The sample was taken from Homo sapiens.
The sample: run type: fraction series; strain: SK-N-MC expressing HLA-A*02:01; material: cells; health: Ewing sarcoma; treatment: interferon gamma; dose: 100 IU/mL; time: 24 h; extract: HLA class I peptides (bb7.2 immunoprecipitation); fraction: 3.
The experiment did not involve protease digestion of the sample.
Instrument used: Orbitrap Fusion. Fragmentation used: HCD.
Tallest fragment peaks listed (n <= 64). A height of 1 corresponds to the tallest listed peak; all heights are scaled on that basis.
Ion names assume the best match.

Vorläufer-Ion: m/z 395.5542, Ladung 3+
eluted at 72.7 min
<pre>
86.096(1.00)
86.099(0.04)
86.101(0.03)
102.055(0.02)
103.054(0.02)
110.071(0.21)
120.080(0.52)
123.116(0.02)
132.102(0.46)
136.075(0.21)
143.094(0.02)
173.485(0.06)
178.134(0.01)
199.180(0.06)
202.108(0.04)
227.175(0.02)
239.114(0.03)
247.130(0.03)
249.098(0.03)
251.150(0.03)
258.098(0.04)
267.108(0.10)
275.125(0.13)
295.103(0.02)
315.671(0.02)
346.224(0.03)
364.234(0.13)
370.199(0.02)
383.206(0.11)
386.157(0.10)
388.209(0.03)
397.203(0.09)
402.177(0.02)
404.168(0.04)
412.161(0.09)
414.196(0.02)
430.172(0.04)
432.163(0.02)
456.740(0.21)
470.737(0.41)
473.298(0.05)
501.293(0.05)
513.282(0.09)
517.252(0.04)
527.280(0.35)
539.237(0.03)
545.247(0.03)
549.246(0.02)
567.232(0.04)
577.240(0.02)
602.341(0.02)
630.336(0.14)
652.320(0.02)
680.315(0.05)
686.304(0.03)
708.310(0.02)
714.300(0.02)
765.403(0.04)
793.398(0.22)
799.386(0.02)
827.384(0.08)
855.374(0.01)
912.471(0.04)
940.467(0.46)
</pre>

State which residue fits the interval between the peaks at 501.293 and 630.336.
That is a gap of 129.043, so it matches glutamate (E) (residue mass 129.043).

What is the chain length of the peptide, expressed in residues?
Its length is 9 residues.

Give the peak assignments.
132.102 y1; 227.175 b2; 364.234 b3; 501.293 b4; 251.150 b4++; 630.336 b5; 315.671 b5++; 793.398 b6; 397.203 b6++; 940.467 b7; 470.737 b7++; 527.280 b8++; 346.224 b3-H2O; 199.180 a2; 473.298 a4; 602.341 a5; 765.403 a6; 912.471 a7; 239.114 HE-CO internal; 247.130 HH-CO internal; 249.098 HE-H2O internal; 267.108 HE internal; 275.125 HH internal; 386.157 HHE-H2O internal; 388.209 LHH internal; 404.168 HHE internal; 412.161 HEY-H2O internal; 430.172 HEY internal; 517.252 LHHE internal; 567.232 HHEY internal; 577.240 HEYF internal; 86.096 imm. L/I; 102.055 imm. E; 110.071 imm. H; 120.080 imm. F; 136.075 imm. Y

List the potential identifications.
ILHHEYFLL, 0.99

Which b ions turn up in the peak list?
b2, b3, b4, b5, b6, b7 and b8.

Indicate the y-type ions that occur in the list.
y1.

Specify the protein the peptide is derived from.
U5 small nuclear ribonucleoprotein 200 kDa helicase (SNRNP200, O75643), residues 1233 to 1241.